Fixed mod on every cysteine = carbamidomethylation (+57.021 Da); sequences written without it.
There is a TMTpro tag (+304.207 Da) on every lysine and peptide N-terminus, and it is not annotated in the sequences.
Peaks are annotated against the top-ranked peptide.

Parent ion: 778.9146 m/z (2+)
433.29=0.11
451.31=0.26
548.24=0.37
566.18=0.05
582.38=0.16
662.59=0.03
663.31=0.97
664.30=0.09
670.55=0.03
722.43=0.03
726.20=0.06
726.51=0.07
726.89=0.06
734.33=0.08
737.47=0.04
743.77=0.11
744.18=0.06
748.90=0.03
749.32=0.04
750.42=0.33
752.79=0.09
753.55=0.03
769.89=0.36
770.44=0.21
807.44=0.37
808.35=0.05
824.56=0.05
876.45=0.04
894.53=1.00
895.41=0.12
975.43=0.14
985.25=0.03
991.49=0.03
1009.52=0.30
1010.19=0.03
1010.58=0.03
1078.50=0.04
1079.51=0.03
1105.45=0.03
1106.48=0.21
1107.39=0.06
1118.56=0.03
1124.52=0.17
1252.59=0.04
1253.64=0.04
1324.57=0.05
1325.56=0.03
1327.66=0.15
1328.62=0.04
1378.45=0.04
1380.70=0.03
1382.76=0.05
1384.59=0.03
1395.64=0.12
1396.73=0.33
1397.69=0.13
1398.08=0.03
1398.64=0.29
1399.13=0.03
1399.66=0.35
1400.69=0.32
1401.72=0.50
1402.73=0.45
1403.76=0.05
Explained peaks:
y1 +K: 451.31
y2 +M: 582.38
y4 +PQ: 807.44
y5 +S: 894.53
y6 +D: 1009.52
y7 +D: 1124.52
b1 +Q: 433.29
b2 +D: 548.24
b3 +D: 663.31
b4 +S: 750.42
b6 +PQ: 975.43
b7 +M: 1106.48
y5-H2O: 876.45
y6-H2O: 991.49
a4: 722.43
a7: 1078.50
precursor-H2O 2+: 769.89
b3 iso1: 664.30
y4 iso1: 808.35
y5 iso1: 895.41
b7 iso1: 1107.39
Candidate peptides:
- QDDSPQMK 99%
Calculated monoisotopic mass: 1555.8161 Da; Share of listed intensity explained: 55%; Bond coverage: 6 of 7; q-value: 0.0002; Protein's organism: Streptomyces formicae; Neutral mass: 1555.815 Da

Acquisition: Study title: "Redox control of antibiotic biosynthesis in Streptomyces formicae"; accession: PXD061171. The sample was taken from Streptomyces formicae. Experimental condition: material: whole-cell biomass; medium: SFM agar; time: 5 days growth. Protein cleavage by trypsin. The measurements used Orbitrap Eclipse as the mass spectrometer and CID for fragmentation. Fragment tolerance: 0.5 m/z.